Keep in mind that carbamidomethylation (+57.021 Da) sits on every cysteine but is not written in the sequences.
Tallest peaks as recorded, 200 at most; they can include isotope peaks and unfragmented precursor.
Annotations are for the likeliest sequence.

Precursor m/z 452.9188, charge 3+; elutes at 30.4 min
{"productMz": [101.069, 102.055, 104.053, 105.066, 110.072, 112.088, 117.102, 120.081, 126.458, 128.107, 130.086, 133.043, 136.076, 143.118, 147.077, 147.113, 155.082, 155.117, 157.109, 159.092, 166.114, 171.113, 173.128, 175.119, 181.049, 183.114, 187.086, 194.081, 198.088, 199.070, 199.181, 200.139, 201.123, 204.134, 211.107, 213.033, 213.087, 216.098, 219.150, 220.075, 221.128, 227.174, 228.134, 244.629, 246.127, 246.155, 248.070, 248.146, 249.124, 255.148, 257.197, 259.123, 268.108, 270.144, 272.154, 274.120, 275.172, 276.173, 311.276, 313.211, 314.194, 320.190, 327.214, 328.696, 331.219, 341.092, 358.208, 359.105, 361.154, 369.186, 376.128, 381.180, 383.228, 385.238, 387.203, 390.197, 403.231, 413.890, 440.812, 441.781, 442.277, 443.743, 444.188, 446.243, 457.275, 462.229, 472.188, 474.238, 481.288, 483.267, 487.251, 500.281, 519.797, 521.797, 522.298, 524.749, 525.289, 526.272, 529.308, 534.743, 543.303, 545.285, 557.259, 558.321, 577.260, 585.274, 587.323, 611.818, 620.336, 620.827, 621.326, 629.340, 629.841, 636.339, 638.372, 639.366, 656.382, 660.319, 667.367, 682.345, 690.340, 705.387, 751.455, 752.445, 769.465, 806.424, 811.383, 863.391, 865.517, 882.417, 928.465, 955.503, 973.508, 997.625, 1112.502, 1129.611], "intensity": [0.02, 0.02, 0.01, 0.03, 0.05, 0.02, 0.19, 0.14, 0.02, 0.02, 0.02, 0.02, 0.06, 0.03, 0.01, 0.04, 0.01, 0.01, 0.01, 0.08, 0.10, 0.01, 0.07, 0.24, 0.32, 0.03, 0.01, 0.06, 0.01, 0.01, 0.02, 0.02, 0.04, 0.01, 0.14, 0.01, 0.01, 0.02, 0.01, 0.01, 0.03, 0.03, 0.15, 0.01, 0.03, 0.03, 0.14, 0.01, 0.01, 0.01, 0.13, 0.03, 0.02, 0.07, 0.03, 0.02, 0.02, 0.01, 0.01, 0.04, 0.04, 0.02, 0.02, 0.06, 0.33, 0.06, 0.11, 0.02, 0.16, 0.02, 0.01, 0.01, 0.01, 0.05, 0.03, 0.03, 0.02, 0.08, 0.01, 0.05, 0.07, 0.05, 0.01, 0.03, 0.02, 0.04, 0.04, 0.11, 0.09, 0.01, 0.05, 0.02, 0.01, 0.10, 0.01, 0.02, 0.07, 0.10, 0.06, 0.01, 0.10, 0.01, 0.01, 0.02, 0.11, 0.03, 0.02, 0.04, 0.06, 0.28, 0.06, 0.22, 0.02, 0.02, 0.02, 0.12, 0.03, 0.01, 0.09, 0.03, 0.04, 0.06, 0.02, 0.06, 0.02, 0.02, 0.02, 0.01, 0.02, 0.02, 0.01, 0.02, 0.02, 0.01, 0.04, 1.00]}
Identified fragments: y1 +R = 175.119, y2 +R = 331.219, y2++ = 166.114, y3 +D = 446.243, y4 +P = 543.303, y4++ = 272.154, y5 +L = 656.382, y5++ = 328.696, y6 +I = 769.465, y6++ = 385.238, y7++ +I = 441.781, y8++ +C = 521.797, y9 +S = 1129.611, y10++ +Q = 629.340, b2 +VQ = 228.134, y1-H2O = 157.109, y2-H2O = 313.211, y2-NH3 = 314.194, y4-H2O = 525.289, y4-NH3 = 526.272, y5-H2O = 638.372, y6-H2O = 751.455, y6-NH3 = 752.445, y7-NH3 = 865.517, y10-H2O++ = 620.336, y10-NH3++ = 620.827, b2-NH3 = 211.107, a2 = 200.139, internal QS-H2O = 198.088, internal II-CO = 199.181, internal PD = 213.087, internal QS = 216.098, internal SC-CO = 220.075, internal II = 227.174, internal CI-CO = 246.127, internal SC = 248.070, internal CI = 274.120, internal SCI = 361.154, internal PDR = 369.186, internal QSC = 376.128, internal CII = 387.203, internal SCII = 474.238, R-NH3 immonium = 112.088, C(cam) immonium = 133.043, y8++ 13C = 522.298, y10-NH3++ 13C = 621.326, y10++ 13C = 629.841
Possible identities: {"VQSCIILPDRR": "99%"}
PTMs: only the fixed ones
Monoisotopic mass: 1355.7344 Da
Error: +0.2 ppm
Matched intensity: 55%
Bonds covered: 10 of 10
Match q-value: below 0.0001
Neutral mass: 1355.735 Da
Order not shown by the fragments: none
Likely also present: RVAPGWLDSEAR (3+), giving y2 = 246.155, b3 = 327.214, y4 = 462.229, b5 = 481.288, y5 = 577.260, b6 = 667.367, y6 = 690.340

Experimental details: The origin of the sample is Sordaria macrospora. Recorded for this sample: strain: R19027 (wild type); genotype: wild type; genome: PRJNA391581; material: mycelium; time: 7 days; medium: BMM liquid medium; method: trypsin digestion, pH 8. The enzyme used for digestion was trypsin.